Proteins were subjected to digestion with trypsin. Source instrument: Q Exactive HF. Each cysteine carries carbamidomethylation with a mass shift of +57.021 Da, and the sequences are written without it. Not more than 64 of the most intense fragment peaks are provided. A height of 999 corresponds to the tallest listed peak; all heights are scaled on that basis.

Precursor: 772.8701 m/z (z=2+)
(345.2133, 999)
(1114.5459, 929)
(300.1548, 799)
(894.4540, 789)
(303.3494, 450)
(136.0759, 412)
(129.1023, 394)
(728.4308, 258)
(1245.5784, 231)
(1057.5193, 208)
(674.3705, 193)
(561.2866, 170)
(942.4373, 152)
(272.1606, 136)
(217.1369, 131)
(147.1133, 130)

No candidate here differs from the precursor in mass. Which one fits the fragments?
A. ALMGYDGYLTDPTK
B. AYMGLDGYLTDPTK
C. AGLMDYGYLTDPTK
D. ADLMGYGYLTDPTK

It is D, ADLMGYGYLTDPTK.

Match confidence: 99%
Marked peaks: y3 345.2133, y10 1114.5459, b3 300.1548, y8 894.4540, imm(Y) 136.0759, y1-H2O 129.1023, y11 1245.5784, y9 1057.5193, y6 674.3705, y5 561.2866, a3 272.1606, y1 147.1133